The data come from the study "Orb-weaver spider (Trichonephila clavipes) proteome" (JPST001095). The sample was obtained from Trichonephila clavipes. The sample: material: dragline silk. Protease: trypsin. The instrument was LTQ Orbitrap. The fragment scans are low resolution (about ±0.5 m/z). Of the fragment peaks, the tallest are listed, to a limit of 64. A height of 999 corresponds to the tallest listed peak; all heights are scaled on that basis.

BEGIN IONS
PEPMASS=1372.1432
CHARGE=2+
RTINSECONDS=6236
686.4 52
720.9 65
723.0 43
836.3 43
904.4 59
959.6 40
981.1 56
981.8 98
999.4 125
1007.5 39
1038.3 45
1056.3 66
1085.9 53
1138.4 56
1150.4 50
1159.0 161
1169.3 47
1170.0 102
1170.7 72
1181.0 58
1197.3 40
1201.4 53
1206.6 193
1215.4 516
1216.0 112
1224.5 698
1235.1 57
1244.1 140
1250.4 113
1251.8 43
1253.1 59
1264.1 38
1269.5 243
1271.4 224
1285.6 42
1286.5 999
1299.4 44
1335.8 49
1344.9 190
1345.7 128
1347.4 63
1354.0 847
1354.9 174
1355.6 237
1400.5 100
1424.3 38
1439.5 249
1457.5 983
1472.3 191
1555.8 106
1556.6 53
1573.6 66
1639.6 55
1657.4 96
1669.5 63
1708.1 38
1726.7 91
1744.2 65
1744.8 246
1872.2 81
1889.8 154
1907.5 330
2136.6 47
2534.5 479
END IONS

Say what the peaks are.
m/z 723.0: y7
m/z 981.1: b9-H2O
m/z 999.4: y9 or b9
m/z 1038.3: y10-H2O
m/z 1056.3: y10
m/z 1169.3: b11-H2O
m/z 1269.5: b12-NH3
m/z 1271.4: y12
m/z 1286.5: b12
m/z 1400.5: y13
m/z 1439.5: y14-H2O
m/z 1457.5: y14
m/z 1472.3: b14
m/z 1573.6: b15
m/z 1639.6: y16-H2O
m/z 1657.4: y16
m/z 1669.5: b16-H2O
m/z 1726.7: b17-H2O or y17-H2O
m/z 1744.8: y17
m/z 1889.8: b18-H2O or y18-H2O
m/z 1907.5: b18 or y18

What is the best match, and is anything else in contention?
YSNIGSVDYSTVGETNGYLSNILGGY (prob. 99%)

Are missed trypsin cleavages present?
None were missed.